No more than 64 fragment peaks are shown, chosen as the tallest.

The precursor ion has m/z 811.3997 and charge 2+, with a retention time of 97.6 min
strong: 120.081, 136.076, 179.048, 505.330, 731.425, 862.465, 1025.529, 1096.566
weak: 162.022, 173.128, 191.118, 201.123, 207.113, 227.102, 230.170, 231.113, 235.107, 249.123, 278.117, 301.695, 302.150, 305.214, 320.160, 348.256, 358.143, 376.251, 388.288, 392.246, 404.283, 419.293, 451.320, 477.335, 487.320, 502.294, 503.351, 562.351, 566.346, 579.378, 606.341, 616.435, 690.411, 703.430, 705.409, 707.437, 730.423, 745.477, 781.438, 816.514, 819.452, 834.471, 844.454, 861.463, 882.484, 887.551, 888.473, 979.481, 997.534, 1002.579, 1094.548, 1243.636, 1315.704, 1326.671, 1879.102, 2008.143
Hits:
1) (tmtpro)-SLPEMYAFTVC(cam) (99%)
Explained intensity: 77% | Protein: Neuronal pentraxin-1 (Nptx1, P47971) | Order not shown by the fragments: P3-E4
Matched peaks: 120.081 is immonium F | 136.076 is immonium Y | 173.128 is internal TV-CO | 179.048 is y1 | 201.123 is internal TV | 207.113 is internal YA-CO | 227.102 is internal PE | 231.113 is internal FT-H2O | 235.107 is internal YA | 249.123 is internal FT | 278.117 is y2 | 302.150 is internal AFT-H2O | 305.214 is intact tag | 320.160 is internal AFT | 358.143 is internal PEM | 392.246 is b1 | 477.335 is a2 | 487.320 is b2-H2O | 505.330 is b2 | 703.430 is a4 | 731.425 is b4 | 834.471 is a5 | 844.454 is b5-H2O | 862.465 is b5 | 997.534 is a6 | 1025.529 is b6 | 1096.566 is b7 | 1243.636 is b8 | 1326.671 is b9-H2O

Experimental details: Sample from Rattus norvegicus. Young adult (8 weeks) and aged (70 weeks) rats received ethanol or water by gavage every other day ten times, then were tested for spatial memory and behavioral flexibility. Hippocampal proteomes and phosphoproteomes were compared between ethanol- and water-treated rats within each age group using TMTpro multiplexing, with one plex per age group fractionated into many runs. Conditions of this sample: material: hippocampus; time: aged (70 weeks old at start); tmt mix: ethanol gavage and water gavage rats; fraction: 17. The protease here was trypsin. MS instrument: Q Exactive HF.